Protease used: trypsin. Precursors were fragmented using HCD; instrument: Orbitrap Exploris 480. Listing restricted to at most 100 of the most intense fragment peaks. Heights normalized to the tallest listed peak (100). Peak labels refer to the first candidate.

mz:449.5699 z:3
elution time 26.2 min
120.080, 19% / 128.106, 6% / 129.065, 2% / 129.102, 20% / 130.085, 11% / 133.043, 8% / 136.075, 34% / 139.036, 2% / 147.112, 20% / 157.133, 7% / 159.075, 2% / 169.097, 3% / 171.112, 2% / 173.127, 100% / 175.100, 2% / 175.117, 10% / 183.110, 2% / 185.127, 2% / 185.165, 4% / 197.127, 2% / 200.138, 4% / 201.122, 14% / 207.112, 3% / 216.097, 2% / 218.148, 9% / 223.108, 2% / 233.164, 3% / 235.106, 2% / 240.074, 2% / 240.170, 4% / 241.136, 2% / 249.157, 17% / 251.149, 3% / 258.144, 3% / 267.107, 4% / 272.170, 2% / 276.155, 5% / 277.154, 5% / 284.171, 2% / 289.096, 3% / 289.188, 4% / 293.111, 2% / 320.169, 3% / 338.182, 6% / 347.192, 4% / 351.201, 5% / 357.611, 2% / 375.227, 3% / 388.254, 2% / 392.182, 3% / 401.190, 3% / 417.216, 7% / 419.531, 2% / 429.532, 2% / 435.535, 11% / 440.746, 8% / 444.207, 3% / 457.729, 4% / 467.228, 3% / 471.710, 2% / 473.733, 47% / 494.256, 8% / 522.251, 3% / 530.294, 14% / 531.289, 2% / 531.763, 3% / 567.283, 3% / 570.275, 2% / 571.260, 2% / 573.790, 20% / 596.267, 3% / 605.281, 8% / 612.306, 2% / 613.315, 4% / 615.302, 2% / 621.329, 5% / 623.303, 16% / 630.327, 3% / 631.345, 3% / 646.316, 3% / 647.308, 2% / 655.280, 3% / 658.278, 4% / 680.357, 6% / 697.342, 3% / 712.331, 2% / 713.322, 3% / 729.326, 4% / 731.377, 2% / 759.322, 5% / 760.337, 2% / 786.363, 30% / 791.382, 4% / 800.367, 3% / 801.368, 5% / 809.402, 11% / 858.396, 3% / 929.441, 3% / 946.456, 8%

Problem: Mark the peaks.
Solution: {"147.112": "y1", "218.148": "y2", "289.188": "y3", "388.254": "y4", "680.357": "y6", "809.402": "y7", "946.456": "y8", "473.733": "y8(2+)", "573.790": "y10(2+)", "630.327": "y11(2+)", "201.122": "b2", "129.102": "y1-H2O", "130.085": "y1-NH3", "200.138": "y2-H2O", "791.382": "y7-H2O", "929.441": "y8-NH3", "621.329": "y11-H2O(2+)", "183.110": "b2-H2O", "173.127": "a2", "171.112": "int(VA)", "251.149": "int(IH)", "267.107": "int(HE)", "293.111": "int(EY)", "320.169": "int(SIH-H2O)", "338.182": "int(SIH)", "392.182": "int(EYV)", "136.075": "Y immonium"}

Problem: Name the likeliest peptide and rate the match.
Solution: SLSIHEEYVAAK, probability 0.99

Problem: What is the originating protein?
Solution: Uncharacterized protein (CELE_F17A2.13, Q19510), residues 301 to 312.

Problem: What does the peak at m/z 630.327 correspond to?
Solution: The ion at m/z 630.327 is y11(2+), corresponding to the last 11 residues (LSIHEEYVAAK), charge 2+.

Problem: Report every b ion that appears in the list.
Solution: b2.